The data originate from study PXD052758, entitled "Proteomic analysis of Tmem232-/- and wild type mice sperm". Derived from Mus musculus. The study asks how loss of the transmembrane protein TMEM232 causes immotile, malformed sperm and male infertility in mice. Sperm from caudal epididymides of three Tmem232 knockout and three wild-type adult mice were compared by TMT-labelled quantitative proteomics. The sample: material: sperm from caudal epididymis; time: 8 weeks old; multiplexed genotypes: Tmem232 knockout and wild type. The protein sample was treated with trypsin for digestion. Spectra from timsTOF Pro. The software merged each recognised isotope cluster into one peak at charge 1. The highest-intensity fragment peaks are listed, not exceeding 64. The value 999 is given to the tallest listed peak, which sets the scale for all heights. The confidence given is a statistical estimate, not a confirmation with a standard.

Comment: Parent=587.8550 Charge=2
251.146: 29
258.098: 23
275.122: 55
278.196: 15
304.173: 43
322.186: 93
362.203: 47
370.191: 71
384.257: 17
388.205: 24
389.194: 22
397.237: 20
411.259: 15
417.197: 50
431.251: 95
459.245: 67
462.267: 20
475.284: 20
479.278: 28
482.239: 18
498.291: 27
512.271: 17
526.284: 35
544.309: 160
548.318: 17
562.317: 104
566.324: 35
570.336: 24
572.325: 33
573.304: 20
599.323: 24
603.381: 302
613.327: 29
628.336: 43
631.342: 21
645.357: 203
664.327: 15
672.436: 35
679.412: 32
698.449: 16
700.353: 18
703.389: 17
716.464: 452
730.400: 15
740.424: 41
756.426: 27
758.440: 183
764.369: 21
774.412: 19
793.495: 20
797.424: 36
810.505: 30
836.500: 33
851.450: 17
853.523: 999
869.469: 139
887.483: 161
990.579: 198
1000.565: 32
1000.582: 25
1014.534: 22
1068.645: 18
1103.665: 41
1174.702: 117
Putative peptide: ALHHITTLLR
Est. probability: 99%
Modified residues: none; Molecular formula: C53H91N17O13; Theoretical neutral mass: 1173.6982 Da; Error: -2.4 ppm; Bond coverage: 6 of 9; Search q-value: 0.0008; Residues the ladder does not order: T6-L9
Marked peaks:
ion	m/z
y5	603.381
y6 +I	716.464
y7 +H	853.523
y8 +H	990.579
y9 +L	1103.665
b3 +ALH	322.186
b4 +H	459.245
b5 +I	572.325
b9	1000.582
y3-17	384.257
y6-18	698.449
y7-17	836.500
b3-18	304.173
a4	431.251
p	1174.702
int HH	275.122
int LHH	388.205